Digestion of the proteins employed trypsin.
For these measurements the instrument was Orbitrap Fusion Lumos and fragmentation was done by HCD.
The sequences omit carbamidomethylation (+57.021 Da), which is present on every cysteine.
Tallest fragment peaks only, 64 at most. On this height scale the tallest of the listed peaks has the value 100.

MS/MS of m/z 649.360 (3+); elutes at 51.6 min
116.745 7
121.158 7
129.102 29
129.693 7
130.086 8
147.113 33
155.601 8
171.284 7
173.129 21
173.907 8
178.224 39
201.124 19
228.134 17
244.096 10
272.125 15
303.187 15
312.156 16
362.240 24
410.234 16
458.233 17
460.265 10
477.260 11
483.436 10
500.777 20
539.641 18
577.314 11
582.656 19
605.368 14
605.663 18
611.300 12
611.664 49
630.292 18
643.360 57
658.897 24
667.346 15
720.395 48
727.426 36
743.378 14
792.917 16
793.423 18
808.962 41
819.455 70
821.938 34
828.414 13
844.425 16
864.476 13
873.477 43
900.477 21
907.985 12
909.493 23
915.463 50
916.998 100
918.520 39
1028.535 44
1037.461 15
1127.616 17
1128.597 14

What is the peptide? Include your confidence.
ISEYHLTALVVDKDSKK - 99%

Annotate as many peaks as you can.
ion	m/z
y1+	147.113
y3+	362.240
y4+	477.260
y5+	605.368
y5++	303.187
y6+	720.395
y7+	819.455
y7++	410.234
y8+	918.520
y12++	658.897
y13++	727.426
y14++	808.962
y14+++	539.641
y15++	873.477
y15+++	582.656
y16++	916.998
y16+++	611.664
b2+	201.124
b5+	630.292
b6+	743.378
b7+	844.425
b8+	915.463
b8++	458.233
b9+	1028.535
b10+	1127.616
b14++	792.917
b16++	900.477
y1-H2O+	129.102
y1-NH3+	130.086
y15-H2O++	864.476
y16-H2O++	907.985
b3-H2O+	312.156
a2+	173.129
precursor-H2O+++	643.360
b14++ iso1	793.423